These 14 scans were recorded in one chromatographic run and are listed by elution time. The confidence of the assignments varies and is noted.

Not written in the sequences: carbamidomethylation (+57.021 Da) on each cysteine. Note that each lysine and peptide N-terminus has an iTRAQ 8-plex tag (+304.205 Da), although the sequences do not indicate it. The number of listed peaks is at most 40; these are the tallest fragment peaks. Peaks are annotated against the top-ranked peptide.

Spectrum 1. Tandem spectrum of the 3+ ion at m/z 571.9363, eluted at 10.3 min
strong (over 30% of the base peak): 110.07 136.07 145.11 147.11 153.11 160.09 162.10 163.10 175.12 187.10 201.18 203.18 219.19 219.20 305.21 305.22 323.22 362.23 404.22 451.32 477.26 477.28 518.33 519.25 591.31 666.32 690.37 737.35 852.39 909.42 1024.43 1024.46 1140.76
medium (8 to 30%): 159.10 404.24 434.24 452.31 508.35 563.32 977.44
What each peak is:
175.12 y1
362.23 b1
404.22 y4
477.26 b2
519.25 y5
563.32 a3
591.31 b3
666.32 y6
690.37 b4
737.35 y7
852.39 y8
977.44 b7
1024.43 y10
Peptide: GDNVN[Deamidated]GDAFDAASR (confidence 0.90)
Modified residues: deamidation on N5; Calculated monoisotopic mass: 1712.7909 Da; Error: -2.2 ppm; Bond coverage: 10 of 13

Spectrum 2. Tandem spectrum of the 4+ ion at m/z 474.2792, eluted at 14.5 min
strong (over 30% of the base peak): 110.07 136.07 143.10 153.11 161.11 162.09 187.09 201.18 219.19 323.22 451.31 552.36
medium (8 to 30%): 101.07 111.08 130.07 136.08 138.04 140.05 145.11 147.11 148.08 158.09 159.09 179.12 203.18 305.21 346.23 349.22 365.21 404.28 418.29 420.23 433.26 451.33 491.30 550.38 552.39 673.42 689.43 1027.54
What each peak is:
101.07 Q immonium
110.07 H immonium
111.08 H immonium iso1
305.21 tag ion
451.31 y1
550.38 y2
1027.54 b7
Peptide: QHVTAEGMALVK at M+2 (confidence 0.40); else VSMEKCVK at M+1 (confidence 0.15); else something unlisted (confidence 0.45)

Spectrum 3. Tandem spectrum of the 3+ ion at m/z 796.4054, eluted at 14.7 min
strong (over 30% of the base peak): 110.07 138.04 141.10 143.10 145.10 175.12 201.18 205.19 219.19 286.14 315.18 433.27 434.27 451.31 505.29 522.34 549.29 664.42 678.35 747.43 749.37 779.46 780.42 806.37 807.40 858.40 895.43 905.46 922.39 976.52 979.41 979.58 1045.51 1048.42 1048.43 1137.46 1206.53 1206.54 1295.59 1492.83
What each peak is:
286.14 int VDA
451.31 y1
549.29 b2
664.42 y4
779.46 y5
922.39 b5
979.41 b6
979.58 y7
1048.43 b7-H2O
Peptide: EN[Deamidated]EEN[Deamidated]GSASALTVDAAAK (confidence 0.85); else something unlisted (confidence 0.15)
Modified residues: deamidation on N2 and deamidation on N5; Calculated monoisotopic mass: 2386.1961 Da; Error: -0.7 ppm; Bond coverage: 7 of 17; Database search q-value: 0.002; Source protein: spermidine synthase (Ahy_A05g025310, A0A445D8G8); Protein's organism: Arachis hypogaea

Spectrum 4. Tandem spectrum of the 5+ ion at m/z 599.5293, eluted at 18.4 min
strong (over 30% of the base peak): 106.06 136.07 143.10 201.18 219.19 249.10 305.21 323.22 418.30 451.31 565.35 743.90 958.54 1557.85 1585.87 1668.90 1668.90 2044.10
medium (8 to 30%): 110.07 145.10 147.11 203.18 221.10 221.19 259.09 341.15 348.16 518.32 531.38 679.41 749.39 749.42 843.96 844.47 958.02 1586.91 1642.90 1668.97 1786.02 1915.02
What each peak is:
305.21 tag ion
418.30 b1
451.31 y1
565.35 y2
958.54 b10++
2044.10 b11
Peptide: LKM[Oxidation]QFSQWIEQASEPNK at M+1 (confidence 0.35); else LKM[Oxidation]QFSQWIEQ[Deamidated]ASEPNK (confidence 0.05); else something unlisted (confidence 0.60)

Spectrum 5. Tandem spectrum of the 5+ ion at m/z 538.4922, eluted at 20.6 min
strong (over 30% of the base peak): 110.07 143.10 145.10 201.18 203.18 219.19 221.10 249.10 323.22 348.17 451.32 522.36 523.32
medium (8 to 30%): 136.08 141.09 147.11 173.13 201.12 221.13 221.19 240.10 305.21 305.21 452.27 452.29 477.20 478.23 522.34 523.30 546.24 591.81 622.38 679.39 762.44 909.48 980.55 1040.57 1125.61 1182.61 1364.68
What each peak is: no ion series assigned
Peptide: not identified

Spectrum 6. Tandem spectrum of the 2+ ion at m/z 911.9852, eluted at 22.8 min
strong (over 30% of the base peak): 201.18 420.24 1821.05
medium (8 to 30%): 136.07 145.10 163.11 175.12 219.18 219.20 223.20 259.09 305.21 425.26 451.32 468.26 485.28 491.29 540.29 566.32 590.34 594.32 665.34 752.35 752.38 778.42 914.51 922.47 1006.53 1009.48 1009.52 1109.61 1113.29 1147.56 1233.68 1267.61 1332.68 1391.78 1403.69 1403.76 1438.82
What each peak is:
175.12 y1
305.21 tag ion
420.24 b1
468.26 y5-NH3
485.28 y5
491.29 b2
590.34 b3
914.51 y10
1332.68 y14
Peptide: N[Deamidated]AVFGDSSALAPGGVR (confidence 0.70); else something unlisted (confidence 0.30)

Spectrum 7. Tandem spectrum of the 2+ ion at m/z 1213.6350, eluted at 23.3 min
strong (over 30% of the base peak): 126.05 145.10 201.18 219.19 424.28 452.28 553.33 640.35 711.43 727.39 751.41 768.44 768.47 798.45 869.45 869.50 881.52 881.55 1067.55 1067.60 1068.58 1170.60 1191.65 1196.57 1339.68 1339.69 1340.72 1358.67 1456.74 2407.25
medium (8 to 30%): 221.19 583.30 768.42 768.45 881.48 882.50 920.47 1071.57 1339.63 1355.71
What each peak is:
424.28 a1
452.28 b1
553.33 b2
583.30 y12-NH3++
640.35 b3
727.39 b4
751.41 y8-NH3
768.44 y8
869.45 b6
881.52 y9
1067.60 y11
1071.57 b8
1358.67 b11
Peptide: FTSSAATTATDADIGPPGVVSR at M+1 (confidence 0.90)
Modified residues: only the fixed ones; Calculated monoisotopic mass: 2424.2439 Da; Bond coverage: 9 of 21; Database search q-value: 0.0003

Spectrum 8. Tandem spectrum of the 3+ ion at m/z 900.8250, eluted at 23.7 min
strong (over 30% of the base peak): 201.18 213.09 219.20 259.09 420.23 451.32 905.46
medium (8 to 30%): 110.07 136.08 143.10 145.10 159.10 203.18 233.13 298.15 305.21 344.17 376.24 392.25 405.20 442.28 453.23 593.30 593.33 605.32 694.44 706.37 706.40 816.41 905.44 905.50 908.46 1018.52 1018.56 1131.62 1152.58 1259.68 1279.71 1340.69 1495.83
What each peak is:
136.08 Y immonium
305.21 tag ion
392.25 a1
420.23 b1
451.32 y1
605.32 b3
694.44 y4
706.37 b4
816.41 b5-H2O
905.46 b6
1018.56 b7
1131.62 b8
1259.68 b9
Peptide: N[Deamidated]GQTQALIQYPDVTTAATAK (confidence 0.90)
Modified residues: deamidation on N1; Calculated monoisotopic mass: 2699.4591 Da; Error: -2.2 ppm; Bond coverage: 9 of 19; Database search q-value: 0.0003

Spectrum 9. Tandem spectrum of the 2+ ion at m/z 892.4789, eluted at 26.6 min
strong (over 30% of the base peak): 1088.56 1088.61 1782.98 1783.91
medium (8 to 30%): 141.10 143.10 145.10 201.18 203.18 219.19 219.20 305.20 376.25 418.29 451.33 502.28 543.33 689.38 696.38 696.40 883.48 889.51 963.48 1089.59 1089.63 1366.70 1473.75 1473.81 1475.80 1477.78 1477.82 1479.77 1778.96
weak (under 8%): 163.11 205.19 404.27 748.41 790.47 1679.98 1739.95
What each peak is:
418.29 b1
543.33 y5
696.38 b3
883.48 p-H2O++
1088.56 y10
Peptide: LYDPGYLN[Deamidated]TAPVR (confidence 0.35); else something unlisted (confidence 0.65)

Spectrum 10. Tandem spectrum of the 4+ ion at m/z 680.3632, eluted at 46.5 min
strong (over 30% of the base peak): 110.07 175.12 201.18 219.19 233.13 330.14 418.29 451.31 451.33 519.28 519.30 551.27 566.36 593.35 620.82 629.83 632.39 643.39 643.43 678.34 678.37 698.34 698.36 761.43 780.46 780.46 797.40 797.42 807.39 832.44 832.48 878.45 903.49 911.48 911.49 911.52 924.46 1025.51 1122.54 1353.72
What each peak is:
451.31 y1
551.27 b2
698.36 b3
797.42 b4
911.49 y14++
Peptide: MDFVPEVSAINVDSIEVDK at M+3 (confidence 0.40); else MDFVPEVSAIN[Deamidated]VDSIEVDK at M+2 (confidence 0.15); else something unlisted (confidence 0.45)

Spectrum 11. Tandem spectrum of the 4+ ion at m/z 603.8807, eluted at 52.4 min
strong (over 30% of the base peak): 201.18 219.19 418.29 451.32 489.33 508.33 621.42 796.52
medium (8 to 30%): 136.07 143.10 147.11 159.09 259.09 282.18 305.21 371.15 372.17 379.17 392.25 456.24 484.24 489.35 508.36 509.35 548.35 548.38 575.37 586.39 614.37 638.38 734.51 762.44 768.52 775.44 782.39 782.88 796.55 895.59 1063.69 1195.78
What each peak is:
305.21 tag ion
371.15 int PSGE
418.29 b1
451.32 y1
489.33 b2
508.33 y2
586.39 b3
621.42 y3
734.51 y4
796.52 b5
895.59 b6
1063.69 b8-H2O
Peptide: LAPPLVVSLPSGELLLGK at M+1 (confidence 0.99)
Modified residues: only the fixed ones; Calculated monoisotopic mass: 2410.5024 Da; Bond coverage: 9 of 17; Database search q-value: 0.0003

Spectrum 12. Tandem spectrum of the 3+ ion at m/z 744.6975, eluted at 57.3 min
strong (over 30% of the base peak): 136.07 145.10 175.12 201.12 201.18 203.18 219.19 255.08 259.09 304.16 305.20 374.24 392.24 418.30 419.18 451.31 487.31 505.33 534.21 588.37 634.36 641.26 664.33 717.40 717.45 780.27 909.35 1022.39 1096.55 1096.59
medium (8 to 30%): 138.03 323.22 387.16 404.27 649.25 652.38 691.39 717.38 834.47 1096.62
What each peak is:
175.12 y1
259.09 y4-NH3++
304.16 y2
392.24 b1
419.18 y3
487.31 b2-H2O
505.33 b2
534.21 y4
634.36 b3
649.25 y5
717.40 b4-H2O
780.27 y6
834.47 b5
1022.39 y8
1096.59 b7
Peptide: SIETVFDLLEMDDDER at M+1 (confidence 0.99)
Modified residues: only the fixed ones; Calculated monoisotopic mass: 2230.0618 Da; Bond coverage: 12 of 15; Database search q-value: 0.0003

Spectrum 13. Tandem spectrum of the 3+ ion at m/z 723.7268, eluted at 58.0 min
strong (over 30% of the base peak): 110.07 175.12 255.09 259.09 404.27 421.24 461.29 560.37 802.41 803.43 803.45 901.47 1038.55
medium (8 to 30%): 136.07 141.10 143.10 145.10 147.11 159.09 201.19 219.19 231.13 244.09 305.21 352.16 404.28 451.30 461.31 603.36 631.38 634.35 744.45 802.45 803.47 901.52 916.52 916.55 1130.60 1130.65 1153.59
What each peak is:
110.07 H immonium
159.09 W immonium
175.12 y1
244.09 int QD
352.16 int VN[Deamidated]H
404.28 b1
461.31 b2
560.37 b3
634.35 b9++
802.41 y6
803.45 b5
901.47 y7
916.55 b6
1038.55 y8
1130.65 b8
1153.59 y9
Peptide: VGVQDIVN[Deamidated]HVLQAWER at M+1 (confidence 0.90)
Modified residues: deamidation on N8; Calculated monoisotopic mass: 2167.1693 Da; Bond coverage: 10 of 15

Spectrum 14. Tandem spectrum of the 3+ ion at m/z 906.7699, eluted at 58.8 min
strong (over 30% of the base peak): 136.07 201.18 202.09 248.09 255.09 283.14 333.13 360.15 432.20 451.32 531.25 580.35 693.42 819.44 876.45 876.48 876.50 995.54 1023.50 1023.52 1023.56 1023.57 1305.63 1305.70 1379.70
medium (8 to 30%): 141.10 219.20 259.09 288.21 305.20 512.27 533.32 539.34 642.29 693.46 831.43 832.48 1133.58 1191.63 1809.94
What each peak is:
248.09 y2
819.44 b6
876.48 b7
1023.56 b8
1191.63 b10
Peptide: TSGPATGFPANPFDFSAMSGLLND (confidence 0.60); else something unlisted (confidence 0.40)

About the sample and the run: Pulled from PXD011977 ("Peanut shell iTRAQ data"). The sample derives from Arachis hypogaea. Sample details: run type: fraction series; material: shell; extract: high-pH reversed-phase peptide fraction; itraq channels: mixed treatment conditions. Digestion was done with trypsin. Instrument | TripleTOF 5600.